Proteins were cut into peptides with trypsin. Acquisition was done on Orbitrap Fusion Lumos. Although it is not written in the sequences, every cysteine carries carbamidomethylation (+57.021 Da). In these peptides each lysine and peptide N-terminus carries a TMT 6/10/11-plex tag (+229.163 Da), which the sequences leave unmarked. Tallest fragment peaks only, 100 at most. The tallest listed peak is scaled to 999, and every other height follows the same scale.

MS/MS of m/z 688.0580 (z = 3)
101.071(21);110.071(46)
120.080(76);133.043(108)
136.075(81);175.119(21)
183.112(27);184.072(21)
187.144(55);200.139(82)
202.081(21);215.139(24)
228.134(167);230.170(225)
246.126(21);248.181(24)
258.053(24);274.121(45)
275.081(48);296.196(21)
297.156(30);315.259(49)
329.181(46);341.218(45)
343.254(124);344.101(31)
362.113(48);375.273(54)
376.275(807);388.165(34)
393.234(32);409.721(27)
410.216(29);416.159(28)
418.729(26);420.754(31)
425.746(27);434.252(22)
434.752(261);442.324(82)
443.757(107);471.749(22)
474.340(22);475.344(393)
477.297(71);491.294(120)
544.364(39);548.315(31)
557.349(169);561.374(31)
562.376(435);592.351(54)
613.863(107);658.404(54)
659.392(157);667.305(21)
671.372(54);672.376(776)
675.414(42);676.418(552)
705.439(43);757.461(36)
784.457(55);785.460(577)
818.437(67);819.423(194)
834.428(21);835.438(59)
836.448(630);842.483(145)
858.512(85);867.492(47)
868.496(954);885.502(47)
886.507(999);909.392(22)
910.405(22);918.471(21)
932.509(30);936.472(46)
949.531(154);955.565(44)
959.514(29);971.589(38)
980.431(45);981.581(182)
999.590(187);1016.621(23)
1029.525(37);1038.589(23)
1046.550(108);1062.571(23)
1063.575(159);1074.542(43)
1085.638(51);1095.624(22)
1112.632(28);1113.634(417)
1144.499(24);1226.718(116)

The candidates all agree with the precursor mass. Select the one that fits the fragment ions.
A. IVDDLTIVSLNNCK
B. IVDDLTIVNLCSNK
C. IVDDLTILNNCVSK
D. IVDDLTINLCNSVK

IVDDLTINLCNSVK (D).

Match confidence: near certain
Fragment matches:
886.507 b6
868.496 b6-H2O
376.275 y1
672.376 b4
836.448 y5
785.460 b5
676.418 y4
562.376 y3
1113.634 b8
475.344 y2
230.170 tag ion
819.423 y5-NH3
999.590 b7
981.581 b7-H2O
557.349 b3
228.134 int. IN
1063.575 y7
659.392 y4-NH3
949.531 y6
343.254 b1
1226.718 b9
133.043 imm. C(cam)
1046.550 y7-NH3
858.512 a6
442.324 b2
200.139 int. IN-CO
818.437 y5-H2O
187.144 int. LT-CO
658.404 y4-H2O
1085.638 a8
315.259 a1
275.081 int. CN
362.113 int. CNS
329.181 int. TIN
341.218 int. INL
274.121 int. LC
544.364 y3-H2O
757.461 a5
388.165 int. NLC
344.101 int. CNS-H2O
932.509 y6-NH3
410.216 y5-NH3 2+
409.721 y5-H2O 2+
418.729 y5 2+
215.139 int. LT
1095.624 b8-H2O
184.072 int. NS-H2O
202.081 int. NS
246.126 int. LC-CO
Further peaks fit a co-eluting peptide: CEFQDAYVLLSEK, charge 3, m/z 687.36; its peaks: y3 592.351, y4 705.439, b5 909.392, b6 980.431